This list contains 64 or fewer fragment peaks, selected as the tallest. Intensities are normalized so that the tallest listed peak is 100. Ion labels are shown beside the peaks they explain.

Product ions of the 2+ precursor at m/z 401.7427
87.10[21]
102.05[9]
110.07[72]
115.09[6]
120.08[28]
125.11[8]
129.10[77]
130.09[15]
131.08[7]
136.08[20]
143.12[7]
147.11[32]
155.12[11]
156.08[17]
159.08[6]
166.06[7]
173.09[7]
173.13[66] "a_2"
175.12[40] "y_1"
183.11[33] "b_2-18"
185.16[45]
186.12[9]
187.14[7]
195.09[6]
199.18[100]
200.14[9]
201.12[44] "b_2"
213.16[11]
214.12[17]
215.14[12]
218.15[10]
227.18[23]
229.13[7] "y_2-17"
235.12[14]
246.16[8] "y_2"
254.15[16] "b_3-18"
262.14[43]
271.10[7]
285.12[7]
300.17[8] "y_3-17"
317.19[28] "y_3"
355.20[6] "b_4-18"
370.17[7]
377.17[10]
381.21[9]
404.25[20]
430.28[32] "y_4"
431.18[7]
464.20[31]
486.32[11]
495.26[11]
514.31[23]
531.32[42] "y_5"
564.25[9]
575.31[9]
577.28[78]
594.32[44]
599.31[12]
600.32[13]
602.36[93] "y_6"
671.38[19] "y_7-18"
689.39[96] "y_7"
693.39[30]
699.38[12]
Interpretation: LSATLAAR, probability 99%
Modified residues: none | Chemical formula: C34H63N11O11 | Calculated monoisotopic mass: 801.4709 Da | Mass error: -0.0 ppm | Share of listed intensity explained: 35% | Bond coverage: 7 of 7 | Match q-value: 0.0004 | Organism: Escherichia coli | Observed mass: 801.471 Da

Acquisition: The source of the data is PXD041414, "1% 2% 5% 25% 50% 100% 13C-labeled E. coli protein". Organism of origin: Escherichia coli. Conditions of this sample: material: cells; medium: M9 minimal medium with glucose; extract: TCA-acetone protein extract, FASP tryptic digest; treatment: 13C-glucose labelling; dose: 5% 13C atom abundance. Digestion protease: trypsin. Spectra were acquired by HCD fragmentation; the instrument was Orbitrap Fusion.